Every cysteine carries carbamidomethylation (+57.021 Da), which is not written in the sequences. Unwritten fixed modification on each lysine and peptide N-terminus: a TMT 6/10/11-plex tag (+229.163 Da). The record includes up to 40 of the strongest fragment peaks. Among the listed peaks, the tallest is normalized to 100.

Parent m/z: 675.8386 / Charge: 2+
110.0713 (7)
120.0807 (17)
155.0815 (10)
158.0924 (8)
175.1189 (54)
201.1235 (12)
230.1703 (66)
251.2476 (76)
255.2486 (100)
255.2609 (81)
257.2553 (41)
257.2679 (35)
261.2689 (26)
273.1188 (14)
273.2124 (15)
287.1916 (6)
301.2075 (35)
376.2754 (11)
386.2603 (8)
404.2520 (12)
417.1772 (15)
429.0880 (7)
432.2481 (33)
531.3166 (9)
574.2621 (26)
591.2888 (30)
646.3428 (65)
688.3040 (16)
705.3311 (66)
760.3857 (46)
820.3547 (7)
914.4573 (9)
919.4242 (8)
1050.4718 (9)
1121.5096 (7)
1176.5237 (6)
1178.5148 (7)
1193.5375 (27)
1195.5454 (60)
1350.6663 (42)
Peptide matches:
#1 AMVDNPGFDR	99%
Molecular formula: C55[13C]4H92N15[15N]O18S
Calculated monoisotopic mass: 1349.6601 Da
Error: +1.9 ppm
Bonds covered: 7 of 9
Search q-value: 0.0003
Protein match: Acyl-coenzyme A thioesterase 13 (A0A3Q2FF38)
Position in protein: 15-24
Taxon: Cyprinodon variegatus
Neutral mass: 1349.663 Da
Explained peaks: 120.0807 -> imm(F), 155.0815 -> int PG, 158.0924 -> y1-NH3, 175.1189 -> y1, 230.1703 -> intact tag, 273.1188 -> y2-NH3, 273.2124 -> a1, 301.2075 -> b1, 404.2520 -> a2, 417.1772 -> int PGFD, 432.2481 -> b2, 531.3166 -> b3, 574.2621 -> y5-NH3, 591.2888 -> y5, 646.3428 -> b4, 688.3040 -> y6-NH3, 705.3311 -> y6, 760.3857 -> b5, 820.3547 -> y7, 914.4573 -> b7, 919.4242 -> y8, 1050.4718 -> y9, 1350.6663 -> prec

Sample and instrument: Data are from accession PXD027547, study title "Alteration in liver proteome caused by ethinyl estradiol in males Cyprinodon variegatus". Sample organism: Cyprinodon variegatus. Experimental condition: run type: fraction series; material: liver; sex: male; TMT mix: 5 ethinyl estradiol 100 ng/L pools and 5 solvent control (DMSO) pools; time: 7 days exposure. Enzymatic digestion was performed using trypsin. The instrument used was LTQ Orbitrap Elite.